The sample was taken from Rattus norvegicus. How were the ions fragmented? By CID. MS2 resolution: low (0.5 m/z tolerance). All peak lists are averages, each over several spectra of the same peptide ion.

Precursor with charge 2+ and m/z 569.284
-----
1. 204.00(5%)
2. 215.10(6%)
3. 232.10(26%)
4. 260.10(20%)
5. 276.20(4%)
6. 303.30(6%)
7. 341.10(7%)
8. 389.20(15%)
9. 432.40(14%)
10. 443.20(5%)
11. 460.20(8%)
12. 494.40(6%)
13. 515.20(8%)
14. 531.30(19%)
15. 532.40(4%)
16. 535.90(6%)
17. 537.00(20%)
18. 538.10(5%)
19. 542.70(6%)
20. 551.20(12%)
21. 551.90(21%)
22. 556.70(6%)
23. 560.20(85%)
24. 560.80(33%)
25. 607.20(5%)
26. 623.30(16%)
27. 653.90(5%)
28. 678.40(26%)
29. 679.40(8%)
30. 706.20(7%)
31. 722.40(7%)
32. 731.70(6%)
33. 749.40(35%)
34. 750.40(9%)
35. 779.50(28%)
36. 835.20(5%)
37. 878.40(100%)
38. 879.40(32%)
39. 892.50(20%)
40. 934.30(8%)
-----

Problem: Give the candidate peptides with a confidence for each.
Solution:
* C[Carbamidomethyl]VEAFVEVGK	high, 99%

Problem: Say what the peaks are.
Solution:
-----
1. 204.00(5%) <y(2)>
2. 215.10(6%) <none>
3. 232.10(26%) <a(2)>
4. 260.10(20%) <b(2)>
5. 276.20(4%) <none>
6. 303.30(6%) <y(3)>
7. 341.10(7%) <none>
8. 389.20(15%) <b(3)>
9. 432.40(14%) <y(4)>
10. 443.20(5%) <b(4)-NH3>
11. 460.20(8%) <b(4)>
12. 494.40(6%) <none>
13. 515.20(8%) <none>
14. 531.30(19%) <y(5)>
15. 532.40(4%) <y(5) isotope>
16. 535.90(6%) <none>
17. 537.00(20%) <none>
18. 538.10(5%) <none>
19. 542.70(6%) <none>
20. 551.20(12%) <none>
21. 551.90(21%) <none>
22. 556.70(6%) <none>
23. 560.20(85%) <p-H2O++>
24. 560.80(33%) <none>
25. 607.20(5%) <b(5)>
26. 623.30(16%) <none>
27. 653.90(5%) <none>
28. 678.40(26%) <y(6)>
29. 679.40(8%) <y(6) isotope>
30. 706.20(7%) <b(6)>
31. 722.40(7%) <none>
32. 731.70(6%) <none>
33. 749.40(35%) <y(7)>
34. 750.40(9%) <y(7) isotope>
35. 779.50(28%) <none>
36. 835.20(5%) <none>
37. 878.40(100%) <y(8)>
38. 879.40(32%) <y(8) isotope>
39. 892.50(20%) <none>
40. 934.30(8%) <b(8)>
-----